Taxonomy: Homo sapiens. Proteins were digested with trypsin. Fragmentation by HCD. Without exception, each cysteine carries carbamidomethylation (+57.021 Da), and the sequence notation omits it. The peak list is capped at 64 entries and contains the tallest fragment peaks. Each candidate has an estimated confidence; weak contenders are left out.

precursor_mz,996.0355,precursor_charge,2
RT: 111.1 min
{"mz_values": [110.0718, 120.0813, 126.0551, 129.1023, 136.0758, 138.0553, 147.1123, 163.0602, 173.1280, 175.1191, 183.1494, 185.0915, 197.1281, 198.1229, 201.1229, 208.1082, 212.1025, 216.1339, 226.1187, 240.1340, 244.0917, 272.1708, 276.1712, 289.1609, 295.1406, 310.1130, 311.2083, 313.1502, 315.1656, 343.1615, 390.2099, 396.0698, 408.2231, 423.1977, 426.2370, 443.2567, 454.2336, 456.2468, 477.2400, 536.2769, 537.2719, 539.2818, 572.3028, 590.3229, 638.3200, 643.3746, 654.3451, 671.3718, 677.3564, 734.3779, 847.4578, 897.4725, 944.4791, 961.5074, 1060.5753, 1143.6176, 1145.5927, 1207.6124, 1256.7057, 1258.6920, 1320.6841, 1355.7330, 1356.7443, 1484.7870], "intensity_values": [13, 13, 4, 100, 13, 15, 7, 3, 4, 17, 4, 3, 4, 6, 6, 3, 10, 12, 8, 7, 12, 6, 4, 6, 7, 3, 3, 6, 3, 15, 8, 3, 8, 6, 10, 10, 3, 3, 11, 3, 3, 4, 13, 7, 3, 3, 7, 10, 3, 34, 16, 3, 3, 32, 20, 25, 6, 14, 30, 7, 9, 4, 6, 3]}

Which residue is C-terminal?
Residue: arginine (R).

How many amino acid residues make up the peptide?
It has 19 residues.

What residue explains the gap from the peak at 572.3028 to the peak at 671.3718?
They sit 99.0690 apart, and that matches valine (V) (residue mass 99.0684).

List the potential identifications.
LSKNEVLM(+15.99)VNIGSLSTGGR - 99%

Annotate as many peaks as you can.
a2 173.1280
y1 175.1191
b2 201.1229
y3 289.1609
b3-H2O 311.2083
internal NEV 343.1615
y4 390.2099
b4-NH3 426.2370
b4 443.2567
internal NEVL 456.2468
y5 477.2400
b5 572.3028
y6 590.3229
a6 643.3746
b6-NH3 654.3451
b6 671.3718
y7 677.3564
y8 734.3779
y9 847.4578
y10-NH3 944.4791
y10 961.5074
y11 1060.5753
y12 1207.6124
y13 1320.6841